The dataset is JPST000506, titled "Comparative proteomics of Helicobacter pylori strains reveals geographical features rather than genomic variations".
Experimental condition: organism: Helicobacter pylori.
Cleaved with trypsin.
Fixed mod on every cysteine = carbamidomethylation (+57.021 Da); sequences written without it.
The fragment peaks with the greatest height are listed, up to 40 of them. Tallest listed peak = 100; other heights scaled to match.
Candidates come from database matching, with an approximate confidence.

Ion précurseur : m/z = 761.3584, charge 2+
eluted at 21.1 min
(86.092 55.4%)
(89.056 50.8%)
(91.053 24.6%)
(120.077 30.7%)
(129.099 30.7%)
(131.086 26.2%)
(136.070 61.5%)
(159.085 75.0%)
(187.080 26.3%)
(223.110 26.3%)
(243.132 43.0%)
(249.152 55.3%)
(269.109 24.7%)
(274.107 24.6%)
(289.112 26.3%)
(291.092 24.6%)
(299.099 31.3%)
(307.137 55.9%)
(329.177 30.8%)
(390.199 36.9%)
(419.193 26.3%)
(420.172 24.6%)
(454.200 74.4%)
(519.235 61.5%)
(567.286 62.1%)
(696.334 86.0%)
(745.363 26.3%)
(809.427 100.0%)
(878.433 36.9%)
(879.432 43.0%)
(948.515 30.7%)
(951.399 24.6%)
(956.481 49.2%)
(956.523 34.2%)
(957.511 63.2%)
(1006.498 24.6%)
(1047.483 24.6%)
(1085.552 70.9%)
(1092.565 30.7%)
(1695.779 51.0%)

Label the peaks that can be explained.
809.43: y6
696.33: y5
454.20: y3
1085.55: y8
567.29: y4
307.14: y2
956.48: y7
390.20: internal EFI
223.11: a2

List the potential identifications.
YSWEFIEIFCK
Conf.: 99%
Also possible: n/a

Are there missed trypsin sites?
Zero.

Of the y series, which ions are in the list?
y2, y3, y4, y5, y6, y7 and y8.

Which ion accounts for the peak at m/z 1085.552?
m/z 1085.552 represents y8, namely the last 8 residues (EFIEIFCK), charge 1+.